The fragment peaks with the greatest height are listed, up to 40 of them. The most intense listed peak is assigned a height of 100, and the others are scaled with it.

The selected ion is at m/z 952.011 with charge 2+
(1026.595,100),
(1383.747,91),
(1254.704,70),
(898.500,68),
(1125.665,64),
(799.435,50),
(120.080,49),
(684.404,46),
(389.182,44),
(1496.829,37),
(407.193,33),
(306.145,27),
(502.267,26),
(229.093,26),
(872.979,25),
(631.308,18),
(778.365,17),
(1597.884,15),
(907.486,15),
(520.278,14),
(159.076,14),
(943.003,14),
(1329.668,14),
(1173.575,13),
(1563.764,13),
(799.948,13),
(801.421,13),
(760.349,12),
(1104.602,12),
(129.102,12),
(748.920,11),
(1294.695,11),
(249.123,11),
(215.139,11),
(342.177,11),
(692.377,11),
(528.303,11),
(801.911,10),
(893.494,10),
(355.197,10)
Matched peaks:
120.080	imm(F)
159.076	b2
215.139	int TL
249.123	int FT
306.145	b3
389.182	b4-H2O
407.193	b4
502.267	b5-H2O
520.278	b5
528.303	y5
631.308	b6-H2O
684.404	y6
692.377	y12++
748.920	y13++
760.349	b7-H2O
778.365	b7
799.435	y7
872.979	y15++
898.500	y8
907.486	b16++
943.003	parent-H2O++
1026.595	y9
1104.602	b10
1125.665	y10
1254.704	y11
1383.747	y12
1496.829	y13
1597.884	y14
Likeliest peptide: SAFTLEEVKVDRPEVIA
Confidence in the match: 99%
Mods: none | Elemental formula: C85H139N21O28 | Calculated mass: 1902.0098 Da | Intensity explained: 85% | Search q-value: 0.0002 | Order taken from the database: S1-A2, P13-I16

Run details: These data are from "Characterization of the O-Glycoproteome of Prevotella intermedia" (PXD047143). The sample under study is from Prevotella intermedia ATCC 25611 = DSM 20706. Recorded for this sample: strain: ATCC 25611. The protein sample was treated with trypsin for digestion. The spectra were recorded on Orbitrap Fusion Lumos.